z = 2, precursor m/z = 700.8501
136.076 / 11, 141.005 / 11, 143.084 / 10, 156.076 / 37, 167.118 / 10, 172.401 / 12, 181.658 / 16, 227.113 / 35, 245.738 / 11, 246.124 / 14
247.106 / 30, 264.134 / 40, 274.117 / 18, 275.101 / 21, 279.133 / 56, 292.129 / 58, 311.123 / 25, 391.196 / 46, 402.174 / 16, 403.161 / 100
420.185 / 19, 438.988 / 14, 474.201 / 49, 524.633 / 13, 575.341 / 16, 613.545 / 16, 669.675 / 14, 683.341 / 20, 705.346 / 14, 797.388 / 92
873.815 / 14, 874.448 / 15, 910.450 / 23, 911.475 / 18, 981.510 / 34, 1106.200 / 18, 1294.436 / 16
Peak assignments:
ion	m/z
y1 +H	156.08
y2 +A	227.11
y7	683.34
y9 +GG	797.39
y11 +AL	981.51
b2 +QY	292.13
b3 +Q	420.19
b2-H2O	274.12
b2-NH3	275.10
b3-H2O	402.17
b3-NH3	403.16
b4-NH3	474.20
a2	264.13
imm. Y	136.08
Likeliest peptide: QYQALGGGANTIAH (0.90)
Chemical formula: C60H93N19O20; Precursor mass error: +0.9 ppm; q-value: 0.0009; Measured neutral mass: 1399.686 Da; Order not shown by the fragments: Q1-Y2, A4-L5, G8-I12

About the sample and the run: Sample: Arabidopsis thaliana. Recorded for this sample: material: leaf; extract: anti-GFP immunoprecipitate, on-bead tryptic digest. The peptides result from digestion with trypsin. Which instrument? LTQ Orbitrap.